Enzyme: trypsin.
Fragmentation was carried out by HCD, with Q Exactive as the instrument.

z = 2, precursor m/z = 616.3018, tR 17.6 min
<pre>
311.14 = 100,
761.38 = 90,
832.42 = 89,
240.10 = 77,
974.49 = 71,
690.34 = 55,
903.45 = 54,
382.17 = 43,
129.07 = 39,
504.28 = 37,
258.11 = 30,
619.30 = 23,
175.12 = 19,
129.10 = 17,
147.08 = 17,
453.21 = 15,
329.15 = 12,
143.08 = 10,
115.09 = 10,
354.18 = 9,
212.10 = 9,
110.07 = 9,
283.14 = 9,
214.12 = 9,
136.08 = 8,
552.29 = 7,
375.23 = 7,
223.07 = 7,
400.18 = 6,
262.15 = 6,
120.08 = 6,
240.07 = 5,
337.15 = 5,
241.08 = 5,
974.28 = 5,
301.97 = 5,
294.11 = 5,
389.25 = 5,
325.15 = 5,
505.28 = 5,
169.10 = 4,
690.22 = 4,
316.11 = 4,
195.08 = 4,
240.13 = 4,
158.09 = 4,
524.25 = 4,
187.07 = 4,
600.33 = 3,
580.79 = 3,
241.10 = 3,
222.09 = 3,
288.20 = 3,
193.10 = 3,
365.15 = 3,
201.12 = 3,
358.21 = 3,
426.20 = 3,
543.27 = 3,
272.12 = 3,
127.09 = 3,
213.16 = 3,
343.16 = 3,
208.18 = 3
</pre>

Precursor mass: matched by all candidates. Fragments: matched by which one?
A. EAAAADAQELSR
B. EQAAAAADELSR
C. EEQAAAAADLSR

Answer: B

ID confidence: 99%
Marked peaks: 115.09 internal-AA-CO; 143.08 internal-AA; 158.09 y1-NH3; 175.12 y1; 187.07 internal-AD; 201.12 internal-LS; 214.12 internal-AAA; 240.10 b2-H2O; 241.08 b2-NH3; 258.11 b2; 262.15 y2; 311.14 b3-H2O; 316.11 internal-ADE; 329.15 b3; 358.21 y3-NH3; 375.23 y3; 382.17 b4-H2O; 400.18 b4; 453.21 b5-H2O; 504.28 y4; 524.25 b6-H2O; 619.30 y5; 690.34 y6; 761.38 y7; 832.42 y8; 903.45 y9; 974.49 y10